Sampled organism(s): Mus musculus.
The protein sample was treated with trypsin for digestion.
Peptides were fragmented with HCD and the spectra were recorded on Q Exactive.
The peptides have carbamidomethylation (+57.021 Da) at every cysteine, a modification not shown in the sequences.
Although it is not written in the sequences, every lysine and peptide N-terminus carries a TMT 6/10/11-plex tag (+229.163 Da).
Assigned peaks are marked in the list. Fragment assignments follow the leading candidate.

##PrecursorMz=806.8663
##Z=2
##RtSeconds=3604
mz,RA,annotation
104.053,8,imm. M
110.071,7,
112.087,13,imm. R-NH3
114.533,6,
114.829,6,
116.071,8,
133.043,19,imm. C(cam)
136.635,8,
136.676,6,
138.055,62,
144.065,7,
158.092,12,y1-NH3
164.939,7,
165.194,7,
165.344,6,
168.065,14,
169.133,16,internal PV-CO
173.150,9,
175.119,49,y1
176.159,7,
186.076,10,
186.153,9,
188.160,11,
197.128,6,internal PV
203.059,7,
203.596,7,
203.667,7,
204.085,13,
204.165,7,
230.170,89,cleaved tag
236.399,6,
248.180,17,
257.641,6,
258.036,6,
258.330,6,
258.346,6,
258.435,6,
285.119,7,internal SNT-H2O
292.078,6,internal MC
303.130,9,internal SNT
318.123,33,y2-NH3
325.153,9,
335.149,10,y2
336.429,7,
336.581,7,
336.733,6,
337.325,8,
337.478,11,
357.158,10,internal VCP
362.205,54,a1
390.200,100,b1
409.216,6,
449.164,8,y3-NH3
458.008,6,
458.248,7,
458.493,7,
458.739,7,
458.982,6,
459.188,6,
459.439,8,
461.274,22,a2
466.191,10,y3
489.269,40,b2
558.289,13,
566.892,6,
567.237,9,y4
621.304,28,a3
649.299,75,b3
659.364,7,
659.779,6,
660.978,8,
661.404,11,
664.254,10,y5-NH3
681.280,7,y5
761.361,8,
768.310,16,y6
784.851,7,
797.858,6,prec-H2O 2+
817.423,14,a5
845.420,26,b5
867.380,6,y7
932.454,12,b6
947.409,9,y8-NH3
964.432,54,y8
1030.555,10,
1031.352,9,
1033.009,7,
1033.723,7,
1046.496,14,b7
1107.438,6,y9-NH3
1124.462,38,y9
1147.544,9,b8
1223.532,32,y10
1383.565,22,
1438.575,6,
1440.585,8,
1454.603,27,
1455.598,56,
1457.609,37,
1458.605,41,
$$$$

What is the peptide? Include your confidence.
CVCPVSNTMCR (0.99)

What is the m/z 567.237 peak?
m/z 567.237 = y4; the last 4 residues (TMCR), charge 1+.

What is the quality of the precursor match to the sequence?
Error -0.8 ppm vs. calculated m/z 806.8669.

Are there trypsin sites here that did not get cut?
It has none.

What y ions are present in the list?
y1, y2, y3, y4, y5, y6, y7, y8, y9 and y10.